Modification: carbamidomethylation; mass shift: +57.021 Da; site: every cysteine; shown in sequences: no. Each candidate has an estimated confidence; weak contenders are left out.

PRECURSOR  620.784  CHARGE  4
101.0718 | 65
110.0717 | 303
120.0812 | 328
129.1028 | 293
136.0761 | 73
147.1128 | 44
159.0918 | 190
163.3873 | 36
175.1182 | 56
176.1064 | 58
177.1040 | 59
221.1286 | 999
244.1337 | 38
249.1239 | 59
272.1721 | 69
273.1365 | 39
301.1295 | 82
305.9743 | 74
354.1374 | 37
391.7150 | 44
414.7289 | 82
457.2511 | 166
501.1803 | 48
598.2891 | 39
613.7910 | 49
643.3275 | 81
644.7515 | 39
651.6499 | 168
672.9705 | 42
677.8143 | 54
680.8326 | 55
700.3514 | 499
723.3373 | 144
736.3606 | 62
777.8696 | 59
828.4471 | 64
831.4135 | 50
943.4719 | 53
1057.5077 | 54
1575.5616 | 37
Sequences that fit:
1. TFTDHM[Oxidation]LM[Oxidation]VEWNDKGWGQPR - 99%
PTMs: oxidation on M6 and oxidation on M8
Chemical formula: C109H158N30O33S2
Monoisotopic mass: 2479.1049 Da
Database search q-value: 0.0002
Protein: Branched-chain-amino-acid aminotransferase, mitochondrial (BCAT2, O15382)
Measured neutral mass: 2479.107 Da
Matched peaks:
y1	175.1182
y2	272.1721
y4	457.2511
y5	643.3275
y6	700.3514
y7	828.4471
y7^2	414.7289
y8	943.4719
y9	1057.5077
y12^2	736.3606
b2	249.1239
y10-NH3^2	613.7910
y11-H2O^2	677.8143
a2	221.1286
WN-CO internal	273.1365
WN internal	301.1295
TDH internal	354.1374
imm Q	101.0718
imm H	110.0717
imm F	120.0812
imm W	159.0918

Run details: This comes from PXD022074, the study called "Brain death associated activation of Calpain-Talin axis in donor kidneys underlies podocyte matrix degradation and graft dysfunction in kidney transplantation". The sample material stems from Homo sapiens. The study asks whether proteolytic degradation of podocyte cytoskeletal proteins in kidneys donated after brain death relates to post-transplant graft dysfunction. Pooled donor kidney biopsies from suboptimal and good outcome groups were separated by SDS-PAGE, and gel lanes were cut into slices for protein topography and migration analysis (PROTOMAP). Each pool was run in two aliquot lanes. Proteins were proteolysed with trypsin. The measurements were made on Q Exactive HF.